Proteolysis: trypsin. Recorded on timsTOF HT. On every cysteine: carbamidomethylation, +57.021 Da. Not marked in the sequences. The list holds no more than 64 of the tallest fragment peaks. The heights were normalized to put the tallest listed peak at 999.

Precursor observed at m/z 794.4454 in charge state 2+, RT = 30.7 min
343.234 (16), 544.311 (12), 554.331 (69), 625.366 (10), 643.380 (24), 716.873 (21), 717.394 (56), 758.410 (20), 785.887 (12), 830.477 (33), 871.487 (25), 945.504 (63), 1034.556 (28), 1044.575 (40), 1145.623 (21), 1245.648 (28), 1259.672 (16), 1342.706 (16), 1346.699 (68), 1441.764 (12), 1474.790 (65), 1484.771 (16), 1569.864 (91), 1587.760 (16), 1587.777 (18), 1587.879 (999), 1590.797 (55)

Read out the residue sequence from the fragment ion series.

Charge 2+ and m/z 794.4454 put the neutral mass of the precursor at 1586.876 Da.

The y-ion series, read from the C-terminus, with a start of 19.018 (water plus a proton):
y? 343.234: +324.216 = an unresolved gap
y? 554.331: +211.097 = perhaps N + P (order unknown)
y? 717.394: +163.063 = Y
y? 830.477: +113.083 = L/I
y? 945.504: +115.027 = D
y? 1044.575: +99.071 = V
y? 1145.623: +101.048 = T
y? 1259.672: +114.049 = N
y? 1346.699: +87.027 = S
y? 1474.790: +128.091 = K
MH+ - last y ion: 113.09 = L/I

b ladder from the N-terminus, baseline proton = 1.007:
b? 544.311: +543.304 = an unresolved gap
b? 643.380: +99.069 = V
b? 758.410: +115.030 = D
b? 871.487: +113.077 = L/I
b? 1034.556: +163.069 = Y
b? 1245.648: +211.092 = perhaps N + P (order unknown)
b? 1342.706: +97.058 = P
b? 1441.764: +99.058 = V
Final b -> MH+ less water: 128.11 = K

Partial sequence: LKSNTVDLY[211.092]PVK. I and L are not distinguished.

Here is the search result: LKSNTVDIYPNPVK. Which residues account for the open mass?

211.092: PN, 211.096 by calculation
The peptide's calculated mass is 1586.867 Da.

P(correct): 99%
Marked peaks: y3+ (343.23), b5+ (544.31), y5+ (554.33), b6-H2O+ (625.37), b6+ (643.38), y6+ (717.39), b7+ (758.41), y7+ (830.48), b8+ (871.49), y8+ (945.50), b9+ (1034.56), y9+ (1044.58), y10+ (1145.62), b11+ (1245.65), y11+ (1259.67), b12+ (1342.71), y12+ (1346.70), b13+ (1441.76), y13+ (1474.79), precursor+ (1587.88)